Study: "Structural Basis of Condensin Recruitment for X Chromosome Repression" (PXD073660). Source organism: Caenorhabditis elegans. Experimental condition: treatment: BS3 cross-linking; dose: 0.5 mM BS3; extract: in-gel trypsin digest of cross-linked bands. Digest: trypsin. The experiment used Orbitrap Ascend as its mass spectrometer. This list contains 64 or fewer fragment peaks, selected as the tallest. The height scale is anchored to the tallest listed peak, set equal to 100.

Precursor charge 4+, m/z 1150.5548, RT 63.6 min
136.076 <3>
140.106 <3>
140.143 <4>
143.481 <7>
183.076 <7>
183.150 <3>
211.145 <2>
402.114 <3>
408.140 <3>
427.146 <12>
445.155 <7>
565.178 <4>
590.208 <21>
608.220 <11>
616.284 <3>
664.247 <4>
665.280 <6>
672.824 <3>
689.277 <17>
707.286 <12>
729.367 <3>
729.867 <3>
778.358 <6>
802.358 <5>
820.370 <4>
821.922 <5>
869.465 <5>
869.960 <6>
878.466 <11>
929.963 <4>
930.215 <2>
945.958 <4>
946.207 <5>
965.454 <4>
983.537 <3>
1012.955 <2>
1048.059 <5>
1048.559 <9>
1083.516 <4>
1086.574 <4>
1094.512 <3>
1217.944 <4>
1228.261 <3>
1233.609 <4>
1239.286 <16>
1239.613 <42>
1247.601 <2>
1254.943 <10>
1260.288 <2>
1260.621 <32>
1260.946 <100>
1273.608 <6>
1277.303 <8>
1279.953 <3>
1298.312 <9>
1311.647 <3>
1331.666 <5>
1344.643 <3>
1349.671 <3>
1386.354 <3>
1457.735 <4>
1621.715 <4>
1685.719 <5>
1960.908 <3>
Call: ASDEYVLPPLEANDLDEHLIGK[+58.0055]LPIEPNEMDQTLANM[+15.9949]FDK
Match probability: 25%
Next best: none
Measured neutral mass: 4598.190 Da
Matched peaks: {"1083.516": "y9", "665.280": "b6", "778.358": "b7", "1239.613": "b22^2", "136.076": "immonium Y"}